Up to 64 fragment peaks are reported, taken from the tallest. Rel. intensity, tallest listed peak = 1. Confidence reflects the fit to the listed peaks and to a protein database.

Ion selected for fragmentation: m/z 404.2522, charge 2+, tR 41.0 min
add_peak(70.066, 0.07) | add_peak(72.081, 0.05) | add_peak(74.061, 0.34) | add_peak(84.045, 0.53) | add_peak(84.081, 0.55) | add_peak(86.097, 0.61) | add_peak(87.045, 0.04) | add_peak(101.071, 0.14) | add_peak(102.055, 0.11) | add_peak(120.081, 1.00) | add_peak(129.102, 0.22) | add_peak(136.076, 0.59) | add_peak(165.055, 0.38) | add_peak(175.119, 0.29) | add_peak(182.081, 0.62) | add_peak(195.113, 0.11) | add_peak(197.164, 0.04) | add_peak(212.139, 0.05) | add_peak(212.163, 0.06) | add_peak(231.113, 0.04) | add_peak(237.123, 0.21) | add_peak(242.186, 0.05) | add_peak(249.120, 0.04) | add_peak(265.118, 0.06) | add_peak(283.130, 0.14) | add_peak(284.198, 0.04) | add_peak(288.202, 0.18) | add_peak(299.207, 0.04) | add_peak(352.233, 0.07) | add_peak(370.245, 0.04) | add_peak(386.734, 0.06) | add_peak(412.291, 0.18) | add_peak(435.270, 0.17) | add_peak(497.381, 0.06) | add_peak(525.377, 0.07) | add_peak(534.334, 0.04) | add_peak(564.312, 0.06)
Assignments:
182.081,y1 +Y
283.130,y2 +T
299.207,b3 +KGL
412.291,b4 +L
525.377,b5 +L
265.118,y2-H2O
497.381,a5
284.198,internal-GLL
74.061,T immonium
84.081,K-NH3 immonium
86.097,L/I immonium
136.076,Y immonium
Candidate: KGLLLTY
Certainty: probable, 95%
Modified residues: none
Elemental formula: C39H66N8O10
Explained intensity: 45%
Bond coverage: 4 of 6
Protein match: Probable ATP-dependent RNA helicase DHR1 (ECM16, Q04217)
Protein positions: 1184-1190
Precursor neutral mass: 806.490 Da
Peptide ends: one end was not made by the enzyme

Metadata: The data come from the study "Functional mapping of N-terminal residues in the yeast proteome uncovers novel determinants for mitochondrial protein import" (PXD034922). Taxonomy: Saccharomyces cerevisiae. Conditions of this sample: strain: BY4741; material: cells; genotype: ARD1-protein A tagged; treatment: bait Ard1p (NatA); extract: IgG affinity purification of translating ribosomes (sel-TRAP). Peptides were produced with trypsin as the protease. Which instrument and fragmentation? Q Exactive and HCD.